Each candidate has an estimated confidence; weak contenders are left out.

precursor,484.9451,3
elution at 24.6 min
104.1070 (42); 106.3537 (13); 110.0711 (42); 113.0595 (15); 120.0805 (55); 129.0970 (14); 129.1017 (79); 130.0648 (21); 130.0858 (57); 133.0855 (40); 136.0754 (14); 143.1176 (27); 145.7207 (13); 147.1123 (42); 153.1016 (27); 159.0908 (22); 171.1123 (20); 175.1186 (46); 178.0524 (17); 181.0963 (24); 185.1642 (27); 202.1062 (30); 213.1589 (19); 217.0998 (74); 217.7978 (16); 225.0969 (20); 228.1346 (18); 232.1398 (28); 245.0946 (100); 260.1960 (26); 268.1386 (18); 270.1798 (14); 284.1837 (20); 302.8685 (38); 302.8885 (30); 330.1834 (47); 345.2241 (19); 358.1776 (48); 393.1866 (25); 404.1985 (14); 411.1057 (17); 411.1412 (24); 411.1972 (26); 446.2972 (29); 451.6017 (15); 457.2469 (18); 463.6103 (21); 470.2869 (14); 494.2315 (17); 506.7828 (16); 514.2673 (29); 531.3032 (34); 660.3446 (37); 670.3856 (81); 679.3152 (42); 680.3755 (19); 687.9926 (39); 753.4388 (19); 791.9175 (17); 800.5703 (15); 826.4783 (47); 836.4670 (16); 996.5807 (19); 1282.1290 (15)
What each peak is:
147.1123 → y1 +K
260.1960 → y2 +L
446.2972 → y4 +SV
670.3856 → y6 +SH
826.4783 → y8 +GV
470.2869 → y9^2 +L
996.5807 → y10 +G
245.0946 → b2 +(ac)-MA
358.1776 → b3 +L
457.2469 → b4 +V
514.2673 → b5 +G
129.1017 → y1-18
130.0858 → y1-17
217.0998 → a2
330.1834 → a3
228.1346 → internal-GLG
270.1798 → internal-LVG
411.1972 → internal-VSHS
110.0711 → imm(H)
Suggested sequence: (ac)-MALVGLGVSHSVLK
Chance of being right: 0.85
Runners-up: something unlisted 0.15
Calculated monoisotopic mass: 1451.8170 Da
Mass error: -2.4 ppm
Matched intensity: 43%
Cleavages seen: 9 of 13
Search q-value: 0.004
Taxon: Mus musculus
Residues the ladder does not order: M1-A2, G7-V8, S9-H10, S11-V12

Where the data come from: The sample was taken from Mus musculus. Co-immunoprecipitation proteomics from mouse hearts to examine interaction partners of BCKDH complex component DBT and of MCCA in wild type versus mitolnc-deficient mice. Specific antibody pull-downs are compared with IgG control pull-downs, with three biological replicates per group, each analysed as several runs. The protease used was trypsin. Recorded with HCD fragmentation (instrument: Q Exactive).